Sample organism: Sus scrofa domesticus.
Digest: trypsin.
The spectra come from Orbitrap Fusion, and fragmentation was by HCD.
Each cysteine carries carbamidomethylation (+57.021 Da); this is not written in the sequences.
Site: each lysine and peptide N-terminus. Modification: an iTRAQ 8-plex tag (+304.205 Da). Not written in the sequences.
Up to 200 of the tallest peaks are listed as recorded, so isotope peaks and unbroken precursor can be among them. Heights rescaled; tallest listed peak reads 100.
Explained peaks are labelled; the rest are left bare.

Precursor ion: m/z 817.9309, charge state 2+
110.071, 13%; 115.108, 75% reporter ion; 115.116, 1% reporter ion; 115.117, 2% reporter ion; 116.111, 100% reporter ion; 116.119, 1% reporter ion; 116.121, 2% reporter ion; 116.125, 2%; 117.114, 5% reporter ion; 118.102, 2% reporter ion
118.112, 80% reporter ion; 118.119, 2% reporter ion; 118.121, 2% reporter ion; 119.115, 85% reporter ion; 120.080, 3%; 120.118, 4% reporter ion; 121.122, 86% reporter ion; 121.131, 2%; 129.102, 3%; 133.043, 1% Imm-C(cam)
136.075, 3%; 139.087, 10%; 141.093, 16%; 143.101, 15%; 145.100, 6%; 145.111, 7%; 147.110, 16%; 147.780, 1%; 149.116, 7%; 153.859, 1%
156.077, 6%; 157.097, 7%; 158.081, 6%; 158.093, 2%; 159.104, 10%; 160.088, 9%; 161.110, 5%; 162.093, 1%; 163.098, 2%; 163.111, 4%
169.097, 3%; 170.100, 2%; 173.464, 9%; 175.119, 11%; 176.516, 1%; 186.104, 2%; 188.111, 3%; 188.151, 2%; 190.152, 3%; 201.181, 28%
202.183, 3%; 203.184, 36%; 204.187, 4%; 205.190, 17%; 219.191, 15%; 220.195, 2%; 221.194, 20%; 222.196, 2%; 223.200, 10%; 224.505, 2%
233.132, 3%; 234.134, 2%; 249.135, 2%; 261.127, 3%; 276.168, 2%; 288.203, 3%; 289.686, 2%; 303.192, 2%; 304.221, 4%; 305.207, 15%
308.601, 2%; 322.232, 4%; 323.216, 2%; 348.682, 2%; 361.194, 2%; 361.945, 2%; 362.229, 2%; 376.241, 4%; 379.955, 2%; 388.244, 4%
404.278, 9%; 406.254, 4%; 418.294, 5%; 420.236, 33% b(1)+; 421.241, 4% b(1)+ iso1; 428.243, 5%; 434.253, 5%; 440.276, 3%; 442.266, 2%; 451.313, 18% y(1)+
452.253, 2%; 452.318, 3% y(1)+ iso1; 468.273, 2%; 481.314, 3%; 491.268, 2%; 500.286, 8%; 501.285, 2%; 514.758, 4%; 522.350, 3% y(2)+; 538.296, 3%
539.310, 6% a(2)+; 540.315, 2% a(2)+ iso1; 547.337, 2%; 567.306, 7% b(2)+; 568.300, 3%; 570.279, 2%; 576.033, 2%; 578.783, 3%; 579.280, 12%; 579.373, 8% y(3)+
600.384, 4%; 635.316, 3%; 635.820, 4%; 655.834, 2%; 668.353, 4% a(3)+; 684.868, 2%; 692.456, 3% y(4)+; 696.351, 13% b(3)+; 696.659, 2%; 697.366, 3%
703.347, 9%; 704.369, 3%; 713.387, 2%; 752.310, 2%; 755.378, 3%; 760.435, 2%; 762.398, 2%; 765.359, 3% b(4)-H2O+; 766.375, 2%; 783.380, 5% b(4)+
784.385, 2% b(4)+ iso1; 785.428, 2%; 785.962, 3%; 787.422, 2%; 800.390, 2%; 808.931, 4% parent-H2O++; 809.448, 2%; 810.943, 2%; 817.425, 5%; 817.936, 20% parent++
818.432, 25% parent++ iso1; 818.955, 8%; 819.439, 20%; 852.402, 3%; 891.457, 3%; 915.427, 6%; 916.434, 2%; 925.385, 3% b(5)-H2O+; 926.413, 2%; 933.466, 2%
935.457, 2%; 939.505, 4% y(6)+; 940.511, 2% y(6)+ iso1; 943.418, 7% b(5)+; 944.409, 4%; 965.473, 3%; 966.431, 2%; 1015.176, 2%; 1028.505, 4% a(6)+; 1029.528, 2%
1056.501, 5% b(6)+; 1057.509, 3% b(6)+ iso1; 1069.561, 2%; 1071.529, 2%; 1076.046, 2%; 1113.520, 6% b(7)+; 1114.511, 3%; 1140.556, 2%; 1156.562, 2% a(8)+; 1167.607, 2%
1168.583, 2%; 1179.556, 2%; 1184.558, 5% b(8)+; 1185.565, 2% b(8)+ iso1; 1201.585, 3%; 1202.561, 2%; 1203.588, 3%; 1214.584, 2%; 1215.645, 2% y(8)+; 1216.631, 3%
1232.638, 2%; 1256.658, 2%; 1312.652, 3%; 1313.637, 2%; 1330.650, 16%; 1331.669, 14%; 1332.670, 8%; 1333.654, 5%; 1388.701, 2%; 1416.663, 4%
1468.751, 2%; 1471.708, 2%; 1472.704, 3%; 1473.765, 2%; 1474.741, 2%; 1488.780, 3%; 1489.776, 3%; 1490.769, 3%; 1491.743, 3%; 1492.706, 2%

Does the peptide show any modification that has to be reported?
No modification to report.

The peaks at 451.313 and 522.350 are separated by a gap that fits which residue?
The residue matching the gap of 71.037 is alanine (A), residue mass 71.037.

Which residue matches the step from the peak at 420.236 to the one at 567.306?
Gap 147.070: phenylalanine (F), residue mass 147.068.

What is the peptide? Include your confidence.
#1 DFESCLGAK - 99%

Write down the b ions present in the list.
b1, b2, b3, b4, b5, b6, b7 and b8.